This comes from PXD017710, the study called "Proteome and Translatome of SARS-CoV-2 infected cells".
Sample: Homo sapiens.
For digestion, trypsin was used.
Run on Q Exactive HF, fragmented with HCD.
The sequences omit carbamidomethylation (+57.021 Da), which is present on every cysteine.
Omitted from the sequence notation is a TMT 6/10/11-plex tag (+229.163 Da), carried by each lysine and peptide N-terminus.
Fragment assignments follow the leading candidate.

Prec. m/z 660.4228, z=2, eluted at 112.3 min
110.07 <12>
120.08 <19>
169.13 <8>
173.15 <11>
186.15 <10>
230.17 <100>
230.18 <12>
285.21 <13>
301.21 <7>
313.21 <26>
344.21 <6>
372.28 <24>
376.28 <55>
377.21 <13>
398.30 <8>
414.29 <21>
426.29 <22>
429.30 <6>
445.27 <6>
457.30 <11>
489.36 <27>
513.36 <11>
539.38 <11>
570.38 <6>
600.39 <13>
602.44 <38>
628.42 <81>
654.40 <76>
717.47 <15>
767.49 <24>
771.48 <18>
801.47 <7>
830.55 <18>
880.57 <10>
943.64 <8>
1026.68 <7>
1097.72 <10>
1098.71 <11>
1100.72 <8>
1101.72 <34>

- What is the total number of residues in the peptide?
  Length: 7 residues.

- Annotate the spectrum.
  376.28 is y(1) +K, 489.36 is y(2) +L, 602.44 is y(3) +L, 717.47 is y(4) +D, 830.55 is y(5) +L, 943.64 is y(6) +I, 377.21 is b(1) +M[Oxidation], 426.29 is b(2)-CH4SO, 539.38 is b(3)-CH4SO, 654.40 is b(4)-CH4SO, 767.49 is b(5)-CH4SO, 880.57 is b(6)-CH4SO, 628.42 is precursor-CH4SO^2, 230.17 is cleaved tag

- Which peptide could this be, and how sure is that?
  * M[Oxidation]ILDLLK - probable
* M[Oxidation]LLDILK - outside chance
The sequence fits with Ile and with Leu.

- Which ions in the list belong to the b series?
  b1.

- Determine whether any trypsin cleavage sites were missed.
  Zero.